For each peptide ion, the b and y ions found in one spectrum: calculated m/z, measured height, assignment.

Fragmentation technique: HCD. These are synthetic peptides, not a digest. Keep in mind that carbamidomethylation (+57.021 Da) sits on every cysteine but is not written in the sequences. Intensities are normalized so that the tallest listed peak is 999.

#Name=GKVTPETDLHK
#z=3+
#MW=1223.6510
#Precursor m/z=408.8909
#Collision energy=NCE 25
147.113 / 114 [y1+], 186.124 / 351 [b2+], 193.624 / 25 [b4++], 199.132 / 65 [y3++], 242.150 / 107 [b5++], 256.645 / 42 [y4++], 284.172 / 136 [y2+], 285.192 / 100 [b3+], 306.671 / 86 [b6++], 307.169 / 299 [y5++]
357.195 / 18 [b7++], 386.240 / 468 [b4+], 397.256 / 217 [y3+], 420.217 / 999 [y7++], 470.740 / 279 [y8++], 471.251 / 112 [b9++], 483.293 / 178 [b5+], 512.283 / 334 [y4+], 520.275 / 111 [y9++], 539.780 / 35 [b10++]
612.335 / 180 [b6+], 613.330 / 779 [y5+], 742.373 / 142 [y6+], 828.410 / 35 [b8+], 839.426 / 272 [y7+], 941.494 / 29 [b9+]

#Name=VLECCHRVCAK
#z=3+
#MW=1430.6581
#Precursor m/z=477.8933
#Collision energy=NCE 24
147.113 / 5 [y1+], 213.160 / 98 [b2+], 218.150 / 5 [y2+], 317.179 / 3 [y5++], 342.202 / 8 [b3+], 378.181 / 5 [y3+], 385.708 / 6 [y6++], 465.723 / 19 [y7++], 477.249 / 9 [y4+], 502.233 / 1 [b4+]
527.750 / 1 [b8++], 545.739 / 144 [y8++], 607.765 / 5 [b9++], 610.260 / 999 [y9++], 633.350 / 5 [y5+], 643.284 / 6 [b10++], 666.802 / 543 [y10++], 770.409 / 4 [y6+], 930.440 / 4 [y7+], 955.424 / 2 [b7+]
1090.470 / 1 [y8+]

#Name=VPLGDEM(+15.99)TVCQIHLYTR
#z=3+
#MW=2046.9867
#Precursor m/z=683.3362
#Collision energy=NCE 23
175.119 / 121 [y1+], 197.128 / 381 [b2+], 310.213 / 168 [b3+], 345.190 / 152 [y5++], 367.234 / 101 [b4+], 401.732 / 30 [y6++], 439.230 / 152 [y3+], 482.261 / 62 [b5+], 545.777 / 177 [y8++], 552.314 / 249 [y4+]
595.311 / 105 [y9++], 645.835 / 136 [y10++], 689.373 / 419 [y5+], 719.352 / 138 [y11++], 748.847 / 127 [b13++], 783.874 / 144 [y12++], 802.457 / 63 [y6+], 805.389 / 115 [b14++], 841.387 / 214 [y13++], 859.387 / 51 [b8+]
869.898 / 955 [y14++], 886.921 / 53 [b15++], 926.440 / 999 [y15++], 937.445 / 61 [b16++], 958.455 / 126 [b9+], 974.966 / 321 [y16++], 1090.546 / 170 [y8+], 1246.544 / 52 [b11+]

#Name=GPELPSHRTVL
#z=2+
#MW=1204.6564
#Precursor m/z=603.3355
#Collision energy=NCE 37
132.102 / 36 [y1+], 155.081 / 266 [b2+], 231.170 / 41 [y2+], 284.124 / 540 [b3+], 313.193 / 21 [y5++], 397.208 / 32 [b4+], 405.235 / 57 [y7++], 488.319 / 33 [y4+], 537.788 / 18 [b10++], 625.378 / 47 [y5+]
712.410 / 69 [y6+], 809.463 / 999 [y7+], 922.547 / 123 [y8+], 1051.589 / 59 [y9+]

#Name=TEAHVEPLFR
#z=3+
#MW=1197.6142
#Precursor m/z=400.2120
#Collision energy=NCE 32
175.119 / 263 [y1+], 220.100 / 13 [b4++], 231.098 / 85 [b2+], 266.666 / 181 [y4++], 269.635 / 10 [b5++], 322.187 / 260 [y2+], 334.156 / 28 [b6++], 382.682 / 11 [b7++], 435.271 / 196 [y3+], 439.194 / 198 [b4+]
449.251 / 411 [y7++], 484.769 / 170 [y8++], 532.324 / 999 [y4+], 538.262 / 85 [b5+], 549.291 / 99 [y9++], 661.367 / 367 [y5+], 667.305 / 61 [b6+], 760.435 / 483 [y6+], 897.494 / 24 [y7+]

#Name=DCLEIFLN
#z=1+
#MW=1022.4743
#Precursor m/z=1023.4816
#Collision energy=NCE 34
133.061 / 129 [y1+], 246.145 / 104 [y2+], 276.065 / 852 [b2+], 389.149 / 709 [b3+], 393.213 / 60 [y3+], 506.297 / 20 [y4+], 518.192 / 999 [b4+], 631.276 / 198 [b5+], 635.340 / 12 [y5+], 778.344 / 68 [b6+]
891.428 / 5 [b7+]

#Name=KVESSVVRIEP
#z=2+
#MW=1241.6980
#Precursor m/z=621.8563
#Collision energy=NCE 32
116.071 / 304 [y1+], 228.171 / 234 [b2+], 245.113 / 18 [y2+], 357.213 / 158 [b3+], 443.261 / 73 [b8++], 444.245 / 31 [b4+], 499.803 / 53 [b9++], 514.298 / 101 [y4+], 531.277 / 22 [b5+], 564.325 / 708 [b10++]
613.367 / 407 [y5+], 630.346 / 39 [b6+], 712.435 / 108 [y6+], 729.414 / 32 [b7+], 799.467 / 202 [y7+], 885.515 / 23 [b8+], 886.499 / 450 [y8+], 1015.542 / 999 [y9+], 1114.610 / 462 [y10+], 1127.642 / 64 [b10+]

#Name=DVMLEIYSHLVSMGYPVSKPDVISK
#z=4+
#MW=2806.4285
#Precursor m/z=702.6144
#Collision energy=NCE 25
147.113 / 39 [y1+], 215.103 / 461 [b2+], 234.145 / 29 [y2+], 346.143 / 279 [b3+], 446.297 / 22 [y4+], 459.227 / 105 [b4+], 535.316 / 190 [y10++], 544.758 / 40 [b9++], 588.270 / 44 [b5+], 616.848 / 28 [y11++]
619.669 / 34 [y17+++], 645.359 / 161 [y12++], 648.680 / 76 [y18+++], 658.377 / 49 [y6+], 701.354 / 45 [b6+], 703.035 / 505 [y19+++], 710.879 / 110 [y13++], 740.729 / 277 [y20+++], 754.395 / 415 [y14++], 783.743 / 700 [y21+++]
803.929 / 79 [y15++], 821.438 / 684 [y22+++], 860.471 / 33 [y16++], 865.118 / 999 [y23+++], 873.504 / 39 [y8+], 972.517 / 57 [y18++], 1054.048 / 30 [y19++], 1069.625 / 123 [y10+], 1088.508 / 42 [b9+], 1201.592 / 56 [b10+]